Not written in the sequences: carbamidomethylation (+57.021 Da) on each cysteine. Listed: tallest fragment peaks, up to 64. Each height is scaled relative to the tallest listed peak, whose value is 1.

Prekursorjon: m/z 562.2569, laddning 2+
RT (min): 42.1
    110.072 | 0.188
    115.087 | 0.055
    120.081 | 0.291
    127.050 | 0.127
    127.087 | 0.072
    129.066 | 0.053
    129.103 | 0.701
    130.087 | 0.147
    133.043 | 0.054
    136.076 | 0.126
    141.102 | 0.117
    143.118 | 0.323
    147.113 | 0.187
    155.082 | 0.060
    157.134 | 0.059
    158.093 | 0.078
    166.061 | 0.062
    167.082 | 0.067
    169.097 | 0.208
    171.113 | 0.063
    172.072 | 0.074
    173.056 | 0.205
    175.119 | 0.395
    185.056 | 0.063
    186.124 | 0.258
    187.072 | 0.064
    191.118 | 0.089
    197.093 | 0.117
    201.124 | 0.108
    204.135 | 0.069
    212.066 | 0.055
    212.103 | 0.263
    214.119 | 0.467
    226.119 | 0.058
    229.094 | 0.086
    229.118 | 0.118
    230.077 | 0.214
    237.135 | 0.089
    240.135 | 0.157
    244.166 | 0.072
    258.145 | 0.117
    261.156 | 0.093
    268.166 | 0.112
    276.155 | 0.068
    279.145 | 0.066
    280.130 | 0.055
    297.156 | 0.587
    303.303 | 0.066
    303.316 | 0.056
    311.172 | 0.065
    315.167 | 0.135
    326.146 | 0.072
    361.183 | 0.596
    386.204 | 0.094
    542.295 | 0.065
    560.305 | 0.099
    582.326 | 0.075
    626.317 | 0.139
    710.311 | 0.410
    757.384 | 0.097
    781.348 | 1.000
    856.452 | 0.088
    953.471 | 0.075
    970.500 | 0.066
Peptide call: GN[+0.9840]GIAFSDGER (very strong, 98%)
Modified residues: deamidation on N2; Theoretical neutral mass: 1122.4942 Da; Precursor mass error: +4.5 ppm; Matched intensity: 31%; Backbone bonds with an ion: 6 of 10; Species: Mus musculus; Order not shown by the fragments: G1-N2, F6-D8, G9-E10
Annotation: 175.119: y1, 361.183: y3, 710.311: y6, 781.348: y7, 173.056: b2, 230.077: b3, 158.093: y1-NH3, 212.066: b3-H2O, 120.081: F immonium

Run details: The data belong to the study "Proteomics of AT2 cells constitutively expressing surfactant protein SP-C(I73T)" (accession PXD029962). Derived from Mus musculus. Protein digestion was performed with trypsin. Instrument: Q Exactive HF (fragmentation by HCD).